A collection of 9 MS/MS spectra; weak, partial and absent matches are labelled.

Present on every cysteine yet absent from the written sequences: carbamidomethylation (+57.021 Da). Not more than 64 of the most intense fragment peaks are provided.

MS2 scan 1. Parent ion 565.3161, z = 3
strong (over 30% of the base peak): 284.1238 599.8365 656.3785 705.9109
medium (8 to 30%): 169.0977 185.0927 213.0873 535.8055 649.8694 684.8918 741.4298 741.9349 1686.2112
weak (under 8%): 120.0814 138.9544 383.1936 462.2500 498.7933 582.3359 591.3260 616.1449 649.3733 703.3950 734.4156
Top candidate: DPAVIQANEQRLARL
Reliability: highly likely
Calculated mass: 1692.9271 Da
Intensity explained: 73%
Species: Trichoplusia ni
Annotation:
internal PA 169.0977
a2 185.0927
b2 213.0873
b3 284.1238
b4 383.1936
y9(2+) 535.8055
y10-NH3(2+) 591.3260
y10(2+) 599.8365
y11(2+) 656.3785
y12(2+) 705.9109
y13(2+) 741.4298

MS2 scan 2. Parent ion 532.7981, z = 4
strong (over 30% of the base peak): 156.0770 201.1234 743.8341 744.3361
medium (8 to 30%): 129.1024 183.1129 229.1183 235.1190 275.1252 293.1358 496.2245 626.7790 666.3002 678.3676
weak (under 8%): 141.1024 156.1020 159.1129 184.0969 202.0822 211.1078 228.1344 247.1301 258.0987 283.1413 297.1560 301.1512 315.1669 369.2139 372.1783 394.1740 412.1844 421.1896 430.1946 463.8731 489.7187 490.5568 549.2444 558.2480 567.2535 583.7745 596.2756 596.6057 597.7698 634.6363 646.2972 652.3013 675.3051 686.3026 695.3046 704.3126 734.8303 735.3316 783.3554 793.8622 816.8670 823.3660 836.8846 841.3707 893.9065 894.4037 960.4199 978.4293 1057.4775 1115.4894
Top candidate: DKSKPTDIRLSNINAAKAVS
Reliability: about even
Annotation:
b12(2+) 678.3676

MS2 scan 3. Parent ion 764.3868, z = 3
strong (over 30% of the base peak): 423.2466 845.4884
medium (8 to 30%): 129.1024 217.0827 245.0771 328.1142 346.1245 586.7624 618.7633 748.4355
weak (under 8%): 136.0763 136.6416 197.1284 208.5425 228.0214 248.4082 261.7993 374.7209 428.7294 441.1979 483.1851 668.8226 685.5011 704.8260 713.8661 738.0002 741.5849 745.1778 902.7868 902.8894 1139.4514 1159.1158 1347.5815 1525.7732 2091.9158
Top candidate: DETLNQQECKTVPPVIRTY
Reliability: highly likely
Calculated mass: 2290.1263 Da
Intensity explained: 61%
Species: Trichoplusia ni
Annotation:
immonium Y 136.0763
internal VP 197.1284
a2 217.0827
b2 245.0771
b3-H2O 328.1142
b3 346.1245
y6(2+) 374.7209
y7(2+) 423.2466
b4-H2O 441.1979
y6 748.4355
y7 845.4884
b11 1347.5815

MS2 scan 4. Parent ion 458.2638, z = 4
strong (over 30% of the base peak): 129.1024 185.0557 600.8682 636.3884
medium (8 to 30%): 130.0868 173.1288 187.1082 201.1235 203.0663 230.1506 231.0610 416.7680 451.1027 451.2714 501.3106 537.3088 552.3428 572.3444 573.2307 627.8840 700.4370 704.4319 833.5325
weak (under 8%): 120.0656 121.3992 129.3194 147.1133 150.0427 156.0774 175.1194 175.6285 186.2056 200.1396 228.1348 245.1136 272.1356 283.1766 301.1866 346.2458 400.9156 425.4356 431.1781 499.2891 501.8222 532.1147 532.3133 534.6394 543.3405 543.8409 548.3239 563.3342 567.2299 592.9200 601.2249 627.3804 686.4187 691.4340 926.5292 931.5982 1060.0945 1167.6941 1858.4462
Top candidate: DDVTKAPTAVKETKAKK
Reliability: almost certain
Calculated mass: 1829.0258 Da
Intensity explained: 55%
Species: Trichoplusia ni
Annotation:
y1-H2O 129.1024
y1-NH3 130.0868
y1 147.1133
a2 203.0663
b2 231.0610
internal TKA-H2O 283.1766
internal TKA 301.1866
y3 346.2458
y11(3+) 400.9156
y7(2+) 416.7680
b4 431.1781
y9(2+) 501.8222
y10-H2O(2+) 543.3405
y10-H2O(2+) M+1 543.8409
y10(2+) 552.3428
y16(3+) 572.3444
y11(2+) 600.8682
y12-H2O(2+) 627.3804
y12-NH3(2+) 627.8840
y12(2+) 636.3884
y6-H2O 686.4187
y13-H2O(2+) 691.4340
y13(2+) 700.4370
y6 704.4319
y8 931.5982

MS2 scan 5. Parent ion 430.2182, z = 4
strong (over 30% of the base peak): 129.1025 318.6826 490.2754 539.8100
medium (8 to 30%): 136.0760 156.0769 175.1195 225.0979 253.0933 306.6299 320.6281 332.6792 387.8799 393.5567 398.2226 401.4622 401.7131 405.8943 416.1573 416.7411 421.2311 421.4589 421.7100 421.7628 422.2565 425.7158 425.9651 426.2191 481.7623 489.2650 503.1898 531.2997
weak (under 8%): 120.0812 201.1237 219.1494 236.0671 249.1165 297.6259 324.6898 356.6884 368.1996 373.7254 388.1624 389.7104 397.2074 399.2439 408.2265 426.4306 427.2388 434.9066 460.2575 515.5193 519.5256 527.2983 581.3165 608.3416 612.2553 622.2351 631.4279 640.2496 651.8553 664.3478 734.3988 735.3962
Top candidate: DHYSHVFSRSKQAR
Reliability: almost certain
Calculated mass: 1716.8444 Da
Intensity explained: 56%
Species: Trichoplusia ni
Annotation:
immonium F 120.0812
immonium Y 136.0760
y1 175.1195
a2 225.0979
b2 253.0933
b5(2+) 320.6281
a3 388.1624
y13(4+) 401.4622
y13(4+) M+1 401.7131
y10(3+) 405.8943
y7-NH3(2+) 408.2265
b3 416.1573
y7(2+) 416.7411
p-H2O(4+) 425.7158
p-NH3(4+) 425.9651
p-NH3(4+) M+1 426.2191
y11(3+) 434.9066
y8-NH3(2+) 481.7623
y12(3+) 489.2650
y8(2+) 490.2754
b4 503.1898
y9-NH3(2+) 531.2997
y9(2+) 539.8100
y10(2+) 608.3416
a5 612.2553
b5-H2O 622.2351
b5 640.2496
y11(2+) 651.8553

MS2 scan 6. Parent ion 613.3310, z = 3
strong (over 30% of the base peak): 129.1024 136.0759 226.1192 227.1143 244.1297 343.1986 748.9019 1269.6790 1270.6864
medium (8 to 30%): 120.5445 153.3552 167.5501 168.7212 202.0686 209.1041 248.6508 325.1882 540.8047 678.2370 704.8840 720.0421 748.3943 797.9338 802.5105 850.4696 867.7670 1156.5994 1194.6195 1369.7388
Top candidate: DKVSTLDGEAARLAAIHA
Reliability: highly likely
Calculated mass: 1836.9694 Da
Intensity explained: 46%
Species: Trichoplusia ni
Annotation:
y2-H2O 209.1041
b2-H2O 226.1192
y2 227.1143
b2 244.1297
b3-H2O 325.1882
b3 343.1986
y14(2+) 704.8840
y15(2+) 748.3943
y15(2+) M+1 748.9019
y16(2+) 797.9338
y12 1194.6195

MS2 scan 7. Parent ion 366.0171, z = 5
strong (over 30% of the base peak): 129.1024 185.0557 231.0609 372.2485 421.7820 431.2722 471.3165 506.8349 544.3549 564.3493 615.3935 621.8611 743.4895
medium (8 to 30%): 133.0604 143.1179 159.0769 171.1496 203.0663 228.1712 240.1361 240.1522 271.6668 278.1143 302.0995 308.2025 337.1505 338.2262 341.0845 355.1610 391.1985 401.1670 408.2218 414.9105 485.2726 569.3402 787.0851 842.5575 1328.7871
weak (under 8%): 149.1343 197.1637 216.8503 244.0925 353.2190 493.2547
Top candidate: DQKLVDDAVVKAIGKRA
Reliability: almost certain
Calculated mass: 1825.0421 Da
Intensity explained: 68%
Species: Trichoplusia ni
Annotation:
internal DD-CO 203.0663
internal VK 228.1712
internal DD 231.0609
b2 244.0925
internal DDA 302.0995
y6(2+) 308.2025
y10(3+) 338.2262
b3-NH3 355.1610
y7(2+) 372.2485
internal VDDA 401.1670
y12(3+) 414.9105
y8(2+) 421.7820
y4 431.2722
y9(2+) 471.3165
b4 485.2726
y10(2+) 506.8349
y5 544.3549
y11(2+) 564.3493
y6 615.3935
y12(2+) 621.8611
y7 743.4895
y8 842.5575

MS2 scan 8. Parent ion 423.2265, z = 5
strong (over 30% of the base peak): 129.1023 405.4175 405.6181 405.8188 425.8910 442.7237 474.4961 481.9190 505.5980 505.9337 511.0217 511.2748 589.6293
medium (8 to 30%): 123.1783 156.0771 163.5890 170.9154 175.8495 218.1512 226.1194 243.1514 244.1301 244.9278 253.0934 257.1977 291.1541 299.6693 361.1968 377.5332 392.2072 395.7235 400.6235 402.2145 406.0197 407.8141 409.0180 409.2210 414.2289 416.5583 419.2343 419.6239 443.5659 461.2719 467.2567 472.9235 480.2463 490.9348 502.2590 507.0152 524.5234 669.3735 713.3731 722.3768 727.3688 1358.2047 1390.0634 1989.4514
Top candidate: DRSAYRRAPTTPAAHDKKA
Reliability: highly likely
Calculated mass: 2111.0984 Da
Intensity explained: 41%
Species: Trichoplusia ni
Annotation:
y2 218.1512
y5-NH3(2+) 291.1541
y5(2+) 299.6693
b10(3+) 392.2072
y8(2+) 419.2343
p-H2O(5+) 419.6239
b11(3+) 425.8910
y4 461.2719
b8-NH3(2+) 480.2463
b13(3+) 481.9190
b14(3+) 505.5980
b14(3+) M+1 505.9337
y10-H2O(2+) 511.2748
b16(3+) 589.6293
y6 669.3735
b13-H2O(2+) 713.3731
b13(2+) 722.3768

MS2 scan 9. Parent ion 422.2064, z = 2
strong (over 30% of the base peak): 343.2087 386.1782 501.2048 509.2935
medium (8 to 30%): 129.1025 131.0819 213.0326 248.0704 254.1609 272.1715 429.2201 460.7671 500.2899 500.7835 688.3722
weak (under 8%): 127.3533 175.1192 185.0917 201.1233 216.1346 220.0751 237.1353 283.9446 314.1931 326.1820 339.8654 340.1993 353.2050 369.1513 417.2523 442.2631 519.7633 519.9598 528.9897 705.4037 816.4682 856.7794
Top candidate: DNRDPRA
Reliability: more likely than not
Annotation:
y3-NH3 326.1820
y3 343.2087
b3-NH3 369.1513
b3 386.1782
b4 501.2048

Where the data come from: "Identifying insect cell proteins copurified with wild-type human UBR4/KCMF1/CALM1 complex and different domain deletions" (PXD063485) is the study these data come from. The origin of the sample is Trichoplusia ni. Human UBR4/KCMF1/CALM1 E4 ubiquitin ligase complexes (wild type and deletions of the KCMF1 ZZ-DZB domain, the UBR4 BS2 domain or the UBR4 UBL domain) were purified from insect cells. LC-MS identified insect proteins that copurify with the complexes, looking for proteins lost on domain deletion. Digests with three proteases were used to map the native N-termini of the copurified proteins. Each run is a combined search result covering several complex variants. The sample: strain: High Five cells; material: purified recombinant human UBR4/KCMF1/CALM1 complex with copurified insect proteins; extract: HisTrap affinity and size-exclusion purification. Protease: Asp-N. The spectra come from Orbitrap Exploris 480, and fragmentation was by HCD.